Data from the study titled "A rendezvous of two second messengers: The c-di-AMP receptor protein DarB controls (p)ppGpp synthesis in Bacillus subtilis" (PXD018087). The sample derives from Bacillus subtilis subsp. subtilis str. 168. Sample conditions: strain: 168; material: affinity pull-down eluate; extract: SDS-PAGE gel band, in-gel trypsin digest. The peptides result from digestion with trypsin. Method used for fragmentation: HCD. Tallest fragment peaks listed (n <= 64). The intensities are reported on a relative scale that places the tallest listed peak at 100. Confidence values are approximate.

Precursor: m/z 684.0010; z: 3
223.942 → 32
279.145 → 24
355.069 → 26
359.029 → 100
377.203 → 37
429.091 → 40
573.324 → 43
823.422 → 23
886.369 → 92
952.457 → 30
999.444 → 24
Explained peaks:
y(3) +TEK	377.203
y(5) +PV	573.324
y(7) +YS	823.422
y(8) +E	952.457
b(2) +[Formyl]-IH	279.145
b(7)	886.369
b(8) +L	999.444
Candidates:
- [Formyl]-IHYSQNDLVEYSPVTEK (confidence 35%)
- something else (confidence 65%)
Neutral mass: 2048.981 Da